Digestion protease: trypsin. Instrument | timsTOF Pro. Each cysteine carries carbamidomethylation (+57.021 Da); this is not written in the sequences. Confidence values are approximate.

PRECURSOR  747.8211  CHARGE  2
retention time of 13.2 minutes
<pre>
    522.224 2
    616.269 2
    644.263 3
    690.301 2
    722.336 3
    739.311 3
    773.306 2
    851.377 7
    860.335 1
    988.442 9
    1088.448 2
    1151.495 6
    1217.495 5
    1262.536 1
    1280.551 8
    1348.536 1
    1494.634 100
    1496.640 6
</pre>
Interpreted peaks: y4 = 522.224, a5 = 616.269, b5 = 644.263, y11(2+) = 690.301, y6 = 722.336, prec-17(2+) = 739.311, b6 = 773.306, y7 = 851.377, b7 = 860.335, y8 = 988.442, b9 = 1088.448, y9 = 1151.495, b10 = 1217.495, y10-18 = 1262.536, y10 = 1280.551, b11 = 1348.536, prec = 1494.634
Assignment: DVEYHESIDEMK - almost certain
Modifications: none | Formula: C63H95N15O25S | Calculated monoisotopic mass: 1493.6344 Da | Explained intensity: 96% | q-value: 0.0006 | Observed mass: 1493.628 Da | Residues whose order the peaks leave open: none